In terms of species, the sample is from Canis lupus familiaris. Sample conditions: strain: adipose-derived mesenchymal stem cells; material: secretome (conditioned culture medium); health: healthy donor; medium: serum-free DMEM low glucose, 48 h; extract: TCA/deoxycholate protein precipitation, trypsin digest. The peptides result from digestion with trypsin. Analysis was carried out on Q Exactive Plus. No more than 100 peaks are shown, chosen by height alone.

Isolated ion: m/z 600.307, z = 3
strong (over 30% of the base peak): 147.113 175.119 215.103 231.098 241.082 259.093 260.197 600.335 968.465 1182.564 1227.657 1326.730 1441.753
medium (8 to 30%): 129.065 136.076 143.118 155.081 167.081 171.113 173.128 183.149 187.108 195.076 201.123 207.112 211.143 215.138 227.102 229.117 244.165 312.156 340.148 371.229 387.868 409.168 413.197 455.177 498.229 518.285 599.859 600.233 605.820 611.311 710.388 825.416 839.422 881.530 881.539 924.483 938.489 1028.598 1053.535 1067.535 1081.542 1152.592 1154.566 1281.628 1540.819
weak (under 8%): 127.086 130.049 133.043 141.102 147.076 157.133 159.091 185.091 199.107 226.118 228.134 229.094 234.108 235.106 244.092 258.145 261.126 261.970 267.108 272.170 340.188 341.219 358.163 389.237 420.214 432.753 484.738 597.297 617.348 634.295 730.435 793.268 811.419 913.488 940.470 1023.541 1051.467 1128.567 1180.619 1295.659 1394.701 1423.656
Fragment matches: 147.113 = y1 +K, 260.197 = y2 +I, 389.237 = y3 +E, 518.285 = y4 +E, 617.348 = y5 +V, 730.435 = y6 +L, 1227.657 = y10, 1326.730 = y11 +V, 1441.753 = y12 +D, 1540.819 = y13 +V, 259.093 = b2 +EE, 358.163 = b3 +V, 825.416 = b7, 1182.564 = b10 +EDL, 1281.628 = b11 +V, 371.229 = y3-18, 605.820 = y10-17^2, 241.082 = b2-18, 340.148 = b3-18, 455.177 = b4-18, 1051.467 = b9-18, 231.098 = a2, 1154.566 = a10, 187.108 = internal VD-28, 201.123 = internal EV-28, 215.103 = internal VD, 229.117 = internal EV, 312.156 = internal DVP, 498.229 = internal PRED, 611.311 = internal PREDL, 710.388 = internal PREDLV
Assignment: EEVDVPREDLVEEIK [confident, 99%]
Formula: C77H127N19O30; Calculated monoisotopic mass: 1797.8996 Da; Bonds covered: 11 of 14; Protein match: Histidine--tRNA ligase, cytoplasmic (HARS1, A0A8C0RDL4); Precursor neutral mass: 1797.899 Da; Residues the ladder does not order: P6-R7, E8-D9